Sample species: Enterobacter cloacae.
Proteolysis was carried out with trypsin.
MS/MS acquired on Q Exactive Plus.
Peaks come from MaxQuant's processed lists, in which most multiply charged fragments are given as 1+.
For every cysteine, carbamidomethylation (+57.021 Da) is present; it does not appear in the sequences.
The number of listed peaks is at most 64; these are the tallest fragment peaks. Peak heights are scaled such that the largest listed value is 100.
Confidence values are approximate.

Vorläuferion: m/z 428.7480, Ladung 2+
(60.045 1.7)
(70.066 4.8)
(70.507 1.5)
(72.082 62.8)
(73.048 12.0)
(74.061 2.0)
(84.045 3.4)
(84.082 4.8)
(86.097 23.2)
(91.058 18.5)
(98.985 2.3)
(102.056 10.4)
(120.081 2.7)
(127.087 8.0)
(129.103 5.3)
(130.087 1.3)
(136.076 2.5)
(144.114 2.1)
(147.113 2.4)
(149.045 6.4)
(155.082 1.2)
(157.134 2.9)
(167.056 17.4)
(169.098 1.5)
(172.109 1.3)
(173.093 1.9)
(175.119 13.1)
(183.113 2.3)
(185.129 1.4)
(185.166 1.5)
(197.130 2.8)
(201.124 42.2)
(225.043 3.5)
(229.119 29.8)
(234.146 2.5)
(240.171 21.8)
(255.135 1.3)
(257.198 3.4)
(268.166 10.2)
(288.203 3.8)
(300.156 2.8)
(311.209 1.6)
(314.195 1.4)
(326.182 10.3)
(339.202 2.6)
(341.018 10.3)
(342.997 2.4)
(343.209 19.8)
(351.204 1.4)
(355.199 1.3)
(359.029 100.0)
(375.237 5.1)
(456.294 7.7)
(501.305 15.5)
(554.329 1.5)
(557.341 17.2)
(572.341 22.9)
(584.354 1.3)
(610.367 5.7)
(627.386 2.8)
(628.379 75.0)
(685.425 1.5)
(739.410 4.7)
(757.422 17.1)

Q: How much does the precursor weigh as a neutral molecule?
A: 855.481 Da, obtained as 2 × (m/z − 1.00728).

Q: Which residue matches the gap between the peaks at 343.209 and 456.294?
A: That is a gap of 113.085, so it matches leucine or isoleucine (L/I) (residue mass 113.084).

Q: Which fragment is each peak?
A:
175.119,y1 +R
343.209,y3 +PA
456.294,y4 +L
557.341,y5 +T
628.379,y6 +A
757.422,y7 +E
229.119,b2 +VE
300.156,b3 +A
326.182,y3-17
610.367,y6-18
739.410,y7-18
201.124,a2
155.082,int(AT-18)
169.098,int(PA)
173.093,int(AT)
70.066,imm P
72.082,imm V
74.061,imm T
84.045,imm E-18
86.097,imm L/I
102.056,imm E

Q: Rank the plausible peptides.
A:
* VEATLPAR - confident, 99%

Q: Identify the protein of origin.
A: Multifunctional fusion protein (trpCF, A0A7H8UGB3), residues 361 to 368.

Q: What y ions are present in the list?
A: y1, y3, y4, y5, y6 and y7.

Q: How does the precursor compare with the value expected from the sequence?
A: Taking 428.7480 as the calculated m/z, the error equals 0.0 ppm.

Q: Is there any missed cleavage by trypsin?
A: No missed cleavages.